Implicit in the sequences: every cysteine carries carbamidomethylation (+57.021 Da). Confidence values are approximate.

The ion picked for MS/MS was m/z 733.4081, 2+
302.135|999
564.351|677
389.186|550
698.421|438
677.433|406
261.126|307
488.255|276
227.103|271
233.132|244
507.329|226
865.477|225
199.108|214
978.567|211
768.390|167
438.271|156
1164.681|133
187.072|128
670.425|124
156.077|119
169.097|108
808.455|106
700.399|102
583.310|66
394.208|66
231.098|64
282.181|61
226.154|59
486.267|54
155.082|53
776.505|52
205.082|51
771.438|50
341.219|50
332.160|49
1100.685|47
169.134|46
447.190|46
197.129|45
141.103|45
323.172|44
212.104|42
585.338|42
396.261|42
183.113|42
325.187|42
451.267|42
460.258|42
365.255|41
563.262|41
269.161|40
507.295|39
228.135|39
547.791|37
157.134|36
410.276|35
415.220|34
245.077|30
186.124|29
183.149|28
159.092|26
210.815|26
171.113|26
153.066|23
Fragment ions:
141.10: PA-CO internal
155.08: GP internal
169.10: PA internal
171.11: LG internal
187.07: y2-H2O
197.13: b2-CH4SO
199.11: PE-CO internal
205.08: y2
226.15: PK internal
227.10: PE internal
228.14: QV internal
233.13: a2
261.13: b2
282.18: PAL internal
302.14: y3
325.19: b3-CH4SO
341.22: LQV internal
389.19: b3
396.26: LGPK internal
410.28: KPAL internal
415.22: y4
460.26: a4
488.26: b4
507.33: PKPAL internal
583.31: y6
808.46: y8
865.48: y9
978.57: y10
1100.69: b11-CH4SO
1164.68: b11
Likeliest peptide: M[+15.9949]LQVLGPKPALPEG
Chance of being right: 99%
Chemical formula: C66H112N16O19S
Calculated monoisotopic mass: 1464.8010 Da
Explained intensity: 59%
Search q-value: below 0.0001
Protein: Gelsolin (Gsn, P13020)
Protein positions: 268-281
Species: Mus musculus
Order not shown by the fragments: M1-L2, P7-K8, P9-A10, E13-G14

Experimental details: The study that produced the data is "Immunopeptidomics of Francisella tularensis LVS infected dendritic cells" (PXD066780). Data were acquired on peptides that had not been treated with a protease. The data come from Q Exactive.